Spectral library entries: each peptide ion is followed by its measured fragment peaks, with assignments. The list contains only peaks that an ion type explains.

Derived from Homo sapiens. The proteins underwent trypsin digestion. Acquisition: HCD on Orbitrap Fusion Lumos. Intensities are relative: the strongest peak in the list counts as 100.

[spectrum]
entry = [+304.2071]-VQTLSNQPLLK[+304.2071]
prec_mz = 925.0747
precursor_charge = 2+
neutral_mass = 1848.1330
305.21 40 (whole tag)
376.29 25 (a1)
404.28 80 (b1)
451.32 100 (y1)
532.34 38 (b2)
564.41 46 (y2)
633.39 24 (b3)
746.47 25 (b4)
774.54 90 (y4)
833.51 10 (b5)
885.58 13 (y5-17)
947.55 16 (b6)
1047.61 10 (a7)
1048.62 11 (a7 13C)
1075.61 41 (b7)
Reliability: high

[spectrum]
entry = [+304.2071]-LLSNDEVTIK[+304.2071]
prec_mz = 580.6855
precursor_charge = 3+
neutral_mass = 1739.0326
183.11 2 (int. LS-18)
201.12 7 (int. LS)
202.08 2 (int. SN)
217.08 3 (int. DE-28)
230.08 3 (int. ND)
245.08 9 (int. DE)
305.21 9 (whole tag)
317.11 5 (int. SND)
390.30 3 (a1)
418.30 28 (b1)
430.19 2 (int. LSND)
451.32 100 (y1)
531.38 30 (b2)
564.40 39 (y2)
600.40 4 (b3-18)
618.41 15 (b3)
665.45 35 (y3)
714.45 2 (b4-18)
732.46 10 (b4)
764.52 6 (y4)
830.46 2 (b5-17)
847.48 29 (b5)
948.53 4 (a6)
959.50 3 (b6-17)
976.53 34 (b6)
1075.60 3 (b7)
1158.63 4 (b8-18)
1159.64 4 (b8-18 13C)
Reliability: high

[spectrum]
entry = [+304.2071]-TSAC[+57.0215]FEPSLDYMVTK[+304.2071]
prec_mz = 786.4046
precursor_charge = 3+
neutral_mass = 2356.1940
120.08 14 (F immonium)
451.32 33 (y1)
552.37 58 (y2)
564.33 12 (b3)
651.44 31 (y3)
724.36 26 (b4)
782.48 17 (y4)
871.43 19 (b5)
1000.47 100 (b6)
1060.57 9 (y6)
1412.67 12 (b10)
Reliability: high

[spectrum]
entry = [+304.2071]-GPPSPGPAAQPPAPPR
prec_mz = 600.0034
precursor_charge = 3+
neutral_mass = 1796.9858
240.13 9 (int. PAA)
252.13 6 (int. PGP)
305.21 12 (whole tag)
317.69 6 (y6(2+))
323.17 14 (int. QPP)
352.20 13 (y3-17)
362.24 44 (b1)
368.19 11 (int. PAAQ)
369.22 10 (y3)
440.26 7 (y4)
522.27 11 (int. PGPAAQ)
537.31 17 (y5)
615.38 9 (a4)
625.36 28 (b4-18)
634.37 100 (y6)
643.37 67 (b4)
762.43 12 (y7)
797.45 17 (b6)
833.46 20 (y8)
1001.55 21 (y10)
1058.57 13 (y11)
1155.62 7 (y12)
Reliability: high